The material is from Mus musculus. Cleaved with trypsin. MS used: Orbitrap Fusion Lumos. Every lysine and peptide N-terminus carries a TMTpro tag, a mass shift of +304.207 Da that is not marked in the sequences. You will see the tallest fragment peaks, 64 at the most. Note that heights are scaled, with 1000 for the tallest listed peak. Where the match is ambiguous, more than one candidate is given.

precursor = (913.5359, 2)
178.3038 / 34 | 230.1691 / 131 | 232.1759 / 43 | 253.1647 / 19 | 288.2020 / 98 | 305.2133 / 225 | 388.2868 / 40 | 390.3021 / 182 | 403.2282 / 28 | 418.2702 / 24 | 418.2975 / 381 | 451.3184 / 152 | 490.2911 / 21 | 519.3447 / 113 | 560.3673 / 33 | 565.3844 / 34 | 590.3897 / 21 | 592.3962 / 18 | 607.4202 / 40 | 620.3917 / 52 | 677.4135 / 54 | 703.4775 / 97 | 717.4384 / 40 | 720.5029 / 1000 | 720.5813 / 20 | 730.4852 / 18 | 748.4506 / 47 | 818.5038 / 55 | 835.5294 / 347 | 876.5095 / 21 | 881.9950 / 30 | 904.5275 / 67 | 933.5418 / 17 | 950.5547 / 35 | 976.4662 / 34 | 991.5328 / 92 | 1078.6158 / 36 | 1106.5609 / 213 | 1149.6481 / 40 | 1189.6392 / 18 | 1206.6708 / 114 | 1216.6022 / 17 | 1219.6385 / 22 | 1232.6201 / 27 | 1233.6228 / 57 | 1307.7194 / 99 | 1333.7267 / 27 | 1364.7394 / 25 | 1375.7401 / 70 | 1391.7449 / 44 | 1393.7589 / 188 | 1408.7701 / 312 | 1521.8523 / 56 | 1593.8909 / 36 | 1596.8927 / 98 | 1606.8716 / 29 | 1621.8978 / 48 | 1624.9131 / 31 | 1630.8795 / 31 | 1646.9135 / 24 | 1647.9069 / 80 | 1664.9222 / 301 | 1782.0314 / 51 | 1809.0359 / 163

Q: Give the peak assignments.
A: 451.3184 y1 +K, 607.4202 y2 +R, 720.5029 y3 +L, 835.5294 y4 +D, 950.5547 y5 +D, 1078.6158 y6 +Q, 1149.6481 y7 +A, 1206.6708 y8 +G, 1307.7194 y9 +T, 1408.7701 y10 +T, 418.2975 b1 +I, 519.3447 b2 +T, 620.3917 b3 +T, 677.4135 b4 +G, 748.4506 b5 +A, 876.5095 b6 +Q, 991.5328 b7 +D, 1106.5609 b8 +D, 1219.6385 b9 +L, 1375.7401 b10 +R, 590.3897 y2-NH3, 703.4775 y3-NH3, 818.5038 y4-NH3, 1189.6392 y8-NH3, 1391.7449 y10-NH3, 390.3021 a1, 592.3962 a3, 904.5275 prec-H2O^2+, 305.2133 tag ion

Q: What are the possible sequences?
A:
1) ITTGAQDDLRK | 0.99